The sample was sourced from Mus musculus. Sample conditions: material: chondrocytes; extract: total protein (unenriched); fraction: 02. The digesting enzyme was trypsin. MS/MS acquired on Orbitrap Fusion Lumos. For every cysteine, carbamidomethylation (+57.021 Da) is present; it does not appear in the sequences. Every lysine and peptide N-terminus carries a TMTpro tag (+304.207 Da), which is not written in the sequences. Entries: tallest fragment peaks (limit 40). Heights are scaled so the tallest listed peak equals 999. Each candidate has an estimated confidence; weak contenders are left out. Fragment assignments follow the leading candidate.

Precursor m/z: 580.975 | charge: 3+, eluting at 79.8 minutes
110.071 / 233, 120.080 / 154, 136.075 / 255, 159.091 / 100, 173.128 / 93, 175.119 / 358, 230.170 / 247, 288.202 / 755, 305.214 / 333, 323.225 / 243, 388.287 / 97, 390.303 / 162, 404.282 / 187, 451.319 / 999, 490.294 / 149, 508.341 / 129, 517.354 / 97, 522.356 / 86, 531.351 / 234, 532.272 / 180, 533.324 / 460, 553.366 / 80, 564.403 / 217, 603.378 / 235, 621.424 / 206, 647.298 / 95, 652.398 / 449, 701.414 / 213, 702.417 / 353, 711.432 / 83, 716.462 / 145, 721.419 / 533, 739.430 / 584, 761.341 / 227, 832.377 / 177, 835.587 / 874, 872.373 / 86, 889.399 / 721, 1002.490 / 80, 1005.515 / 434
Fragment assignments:
mz,ion
175.119,y1 +R
288.202,y2 +I
532.272,y4 +ED
647.298,y5 +D
761.341,y6 +N
832.377,y7 +A
889.399,y8 +G
1002.490,y9 +L
652.398,b3 +LYA
739.430,b4 +S
872.373,y8-NH3
721.419,b4-H2O
390.303,a1
553.366,a2
711.432,a4
136.075,Y immonium
305.214,cleaved tag
Likeliest peptide: LYASLGANDEDIR 99%
Modifications: only the fixed ones; Cleavages seen: 9 of 12; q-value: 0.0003; Organism: Mus musculus; Neutral mass: 1739.903 Da